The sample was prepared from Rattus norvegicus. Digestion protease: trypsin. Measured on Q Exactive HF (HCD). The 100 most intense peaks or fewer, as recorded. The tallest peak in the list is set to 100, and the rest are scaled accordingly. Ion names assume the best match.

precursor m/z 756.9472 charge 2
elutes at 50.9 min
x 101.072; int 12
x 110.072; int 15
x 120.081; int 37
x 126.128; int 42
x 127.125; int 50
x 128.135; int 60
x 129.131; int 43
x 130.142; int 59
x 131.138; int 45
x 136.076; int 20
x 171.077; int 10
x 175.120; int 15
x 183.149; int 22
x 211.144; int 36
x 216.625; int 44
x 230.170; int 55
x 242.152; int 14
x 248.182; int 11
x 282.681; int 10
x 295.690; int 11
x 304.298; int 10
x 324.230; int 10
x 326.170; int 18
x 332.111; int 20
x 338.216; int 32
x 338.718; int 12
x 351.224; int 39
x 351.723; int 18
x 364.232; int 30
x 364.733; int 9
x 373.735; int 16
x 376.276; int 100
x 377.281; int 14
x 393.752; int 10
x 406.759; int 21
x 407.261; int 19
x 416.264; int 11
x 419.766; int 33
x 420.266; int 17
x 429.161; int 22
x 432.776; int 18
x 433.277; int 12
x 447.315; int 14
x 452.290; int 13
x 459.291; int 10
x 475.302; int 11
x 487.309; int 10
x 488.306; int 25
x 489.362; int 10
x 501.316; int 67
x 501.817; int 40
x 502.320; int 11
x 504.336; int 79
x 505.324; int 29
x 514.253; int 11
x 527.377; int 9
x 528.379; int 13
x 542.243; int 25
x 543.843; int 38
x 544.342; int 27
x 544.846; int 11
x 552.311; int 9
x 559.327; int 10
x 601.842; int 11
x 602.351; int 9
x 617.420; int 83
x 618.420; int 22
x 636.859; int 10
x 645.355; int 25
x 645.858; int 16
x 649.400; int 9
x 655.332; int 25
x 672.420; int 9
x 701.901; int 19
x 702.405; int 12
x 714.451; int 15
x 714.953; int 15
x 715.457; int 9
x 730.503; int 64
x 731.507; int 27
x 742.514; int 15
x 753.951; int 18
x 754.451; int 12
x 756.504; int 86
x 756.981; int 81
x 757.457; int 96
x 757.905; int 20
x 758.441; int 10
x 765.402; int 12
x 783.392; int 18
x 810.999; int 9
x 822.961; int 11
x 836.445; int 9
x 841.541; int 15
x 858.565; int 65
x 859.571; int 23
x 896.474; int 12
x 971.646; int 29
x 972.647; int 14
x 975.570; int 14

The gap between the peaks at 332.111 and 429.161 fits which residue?
The residue mass of proline (P) is 97.053, which matches the gap of 97.050.

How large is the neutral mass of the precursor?
Take the m/z, subtract 1.00728, multiply what remains by 2, and you get 1511.880 Da.

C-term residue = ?
K (lysine).

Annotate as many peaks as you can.
101.072 imm(Q), 126.128 reporter, 127.125 reporter, 128.135 reporter, 129.131 reporter, 130.142 reporter, 131.138 reporter, 230.170 intact tag, 324.230 int PLL, 326.170 int DPL, 332.111 b3, 376.276 y1, 377.281 y1 13C, 429.161 b4, 452.290 int PLLQ, 487.309 y2-NH3, 504.336 y2, 514.253 a5, 542.243 b5, 617.420 y3, 618.420 y3 13C, 655.332 b6, 730.503 y4, 731.507 y4 13C, 783.392 b7, 841.541 y5-NH3, 858.565 y5, 859.571 y5 13C, 896.474 b8, 971.646 y6, 972.647 y6 13C

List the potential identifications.
TDDPLLQLLQK[TMT6plex]
Certainty: 0.99

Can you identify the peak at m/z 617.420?
m/z 617.420 is labelled y3, which refers to the last 3 residues (LQK), charge 1+.

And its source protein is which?
m7GpppX diphosphatase (Dcps, Q8K4F7), residues 322 to 332.

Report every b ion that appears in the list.
b3, b4, b5, b6, b7 and b8.